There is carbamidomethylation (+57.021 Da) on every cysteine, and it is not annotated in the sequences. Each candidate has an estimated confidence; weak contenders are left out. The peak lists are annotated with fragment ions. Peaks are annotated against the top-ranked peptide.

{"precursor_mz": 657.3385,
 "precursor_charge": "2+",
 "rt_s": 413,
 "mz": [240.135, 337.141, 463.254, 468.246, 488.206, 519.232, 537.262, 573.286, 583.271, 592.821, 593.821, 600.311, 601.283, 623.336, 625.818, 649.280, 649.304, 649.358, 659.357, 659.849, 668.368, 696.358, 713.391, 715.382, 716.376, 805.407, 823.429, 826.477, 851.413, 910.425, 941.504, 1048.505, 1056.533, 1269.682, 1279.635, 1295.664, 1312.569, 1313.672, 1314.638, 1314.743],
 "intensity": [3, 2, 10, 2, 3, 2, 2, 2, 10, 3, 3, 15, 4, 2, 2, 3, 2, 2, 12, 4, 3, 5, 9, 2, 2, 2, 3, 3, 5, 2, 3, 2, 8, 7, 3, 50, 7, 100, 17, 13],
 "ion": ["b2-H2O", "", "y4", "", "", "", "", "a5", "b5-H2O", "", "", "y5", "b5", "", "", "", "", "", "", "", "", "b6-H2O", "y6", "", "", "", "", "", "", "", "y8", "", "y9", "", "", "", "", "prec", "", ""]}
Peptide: KEDEVIHTSQK
Probability correct: 95%
Other candidates: EKDEVIHTSQK (5%)
The peaks leave doubt about the order of one residue pair.
Modifications: none; Calculated monoisotopic mass: 1312.6623 Da; Error: +0.1 ppm; Explained intensity: 50%; Bonds covered: 5 of 10; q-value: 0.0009; Source protein: TRPM SLOG domain-containing protein (XAT740_LOCUS39228, A0A815SIG4); Residues: 790-800; Neutral mass: 1312.662 Da; Order not shown by the fragments: K1-E2, E4-V5, T8-K11

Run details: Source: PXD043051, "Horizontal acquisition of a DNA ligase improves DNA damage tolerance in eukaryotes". Organism(s): Adineta vaga. The sample: material: whole animal soluble protein extract. Peptides were generated by digestion with trypsin. The instrument used was timsTOF Pro.